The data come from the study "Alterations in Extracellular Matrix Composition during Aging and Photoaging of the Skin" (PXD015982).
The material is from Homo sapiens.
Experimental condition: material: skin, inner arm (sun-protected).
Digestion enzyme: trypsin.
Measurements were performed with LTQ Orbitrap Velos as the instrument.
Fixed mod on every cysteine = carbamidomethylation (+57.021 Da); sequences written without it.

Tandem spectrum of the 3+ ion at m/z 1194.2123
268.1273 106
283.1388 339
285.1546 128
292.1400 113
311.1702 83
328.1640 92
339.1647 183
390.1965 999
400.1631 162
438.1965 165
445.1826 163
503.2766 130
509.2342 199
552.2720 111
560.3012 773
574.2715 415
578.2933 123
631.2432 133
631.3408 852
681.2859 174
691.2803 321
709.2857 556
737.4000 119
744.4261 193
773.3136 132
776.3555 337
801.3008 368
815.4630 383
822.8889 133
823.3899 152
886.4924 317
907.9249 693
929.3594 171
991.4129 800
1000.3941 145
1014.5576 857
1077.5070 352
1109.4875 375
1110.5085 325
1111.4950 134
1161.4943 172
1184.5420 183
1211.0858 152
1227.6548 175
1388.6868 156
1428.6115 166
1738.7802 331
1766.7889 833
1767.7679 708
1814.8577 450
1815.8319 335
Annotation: {"390.20": "y4", "503.28": "y5", "560.30": "y6", "631.34": "y7", "744.43": "y8", "815.46": "y9", "886.49": "y10", "1014.56": "y12", "1227.65": "y15", "822.89": "y18++", "1814.86": "y20", "907.92": "y20++", "709.29": "b8", "991.41": "b11", "1161.49": "b13", "1428.61": "b16", "1766.79": "b20", "691.28": "b8-H2O", "1738.78": "a20", "268.13": "P[Oxidation]GP internal", "283.14": "PGQ internal", "285.15": "GVGA internal", "292.14": "PGH internal", "339.16": "P[Oxidation]PGA internal", "438.20": "P[Oxidation]GPP[Oxidation]G internal", "509.23": "P[Oxidation]GP[Oxidation]PGA internal", "574.27": "PGHPGQ internal", "823.39": "y18++ isotope"}
Ranking:
* GSEGSPGHPGQP[Oxidation]GPP[Oxidation]GP[Oxidation]PGAP[Oxidation]GPCCGGVGAAAIAGIGGEK, 0.15
* GSEGSPGHPGQP[Oxidation]GP[Oxidation]PGPP[Oxidation]GAP[Oxidation]GPCCGGVGAAAIAGIGGEK, 0.15
* something else, 0.70